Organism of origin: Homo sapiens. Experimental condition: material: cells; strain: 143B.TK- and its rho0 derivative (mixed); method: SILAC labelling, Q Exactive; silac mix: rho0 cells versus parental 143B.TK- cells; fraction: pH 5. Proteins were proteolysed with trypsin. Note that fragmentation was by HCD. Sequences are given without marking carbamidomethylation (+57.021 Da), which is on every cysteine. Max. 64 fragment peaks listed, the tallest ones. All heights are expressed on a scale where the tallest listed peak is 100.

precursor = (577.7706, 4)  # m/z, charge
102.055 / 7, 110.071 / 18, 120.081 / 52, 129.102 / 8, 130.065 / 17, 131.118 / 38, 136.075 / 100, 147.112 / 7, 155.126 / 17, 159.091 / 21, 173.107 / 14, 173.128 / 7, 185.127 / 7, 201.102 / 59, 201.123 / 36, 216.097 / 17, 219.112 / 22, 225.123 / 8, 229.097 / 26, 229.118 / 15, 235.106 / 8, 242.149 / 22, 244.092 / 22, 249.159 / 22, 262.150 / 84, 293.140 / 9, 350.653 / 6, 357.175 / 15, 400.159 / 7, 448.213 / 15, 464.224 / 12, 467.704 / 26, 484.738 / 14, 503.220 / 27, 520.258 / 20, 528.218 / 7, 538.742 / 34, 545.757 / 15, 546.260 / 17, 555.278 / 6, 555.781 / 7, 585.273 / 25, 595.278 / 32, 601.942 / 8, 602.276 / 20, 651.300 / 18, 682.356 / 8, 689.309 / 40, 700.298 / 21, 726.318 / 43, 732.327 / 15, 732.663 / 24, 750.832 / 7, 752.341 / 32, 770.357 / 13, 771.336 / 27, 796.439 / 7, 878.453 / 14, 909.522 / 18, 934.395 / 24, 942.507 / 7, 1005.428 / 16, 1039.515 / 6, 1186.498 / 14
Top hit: LQDFHQWYLAAYADHADSR with an M+1 precursor
Assignment confidence: 90%
Competing matches: -
PTMs: none
Monoisotopic mass: 2306.0505 Da
Matched intensity: 56%
Backbone bonds with an ion: 12 of 18
Source protein: Condensin-2 complex subunit H2 (NCAPH2, Q6IBW4)
Position in protein: 359-377
Residues the ladder does not order: L1-Q2, H5-Y8, A16-D17, S18-R19
Labelled peaks: 110.07 immonium H | 120.08 immonium F | 136.08 immonium Y | 159.09 immonium W | 185.13 internal LA | 216.10 y(4)-NH3^2 | 225.12 b(2)-NH3 | 235.11 internal AY | 242.15 b(2) | 244.09 internal QD | 262.15 y(2) | 293.14 y(5)^2 | 350.65 y(6)^2 | 357.18 b(3) | 400.16 internal DFH | 448.21 y(4) | 467.70 y(8)^2 | 503.22 y(9)^2 | 528.22 internal QDFH | 538.74 y(10)^2 | 585.27 y(5) | 595.28 y(11)^2 | 601.94 y(15)^3 | 602.28 y(15)^3 isotope | 689.31 y(17)^3 | 700.30 y(6) | 752.34 b(6)-NH3 | 771.34 y(7) | 934.40 y(8) | 1005.43 y(9)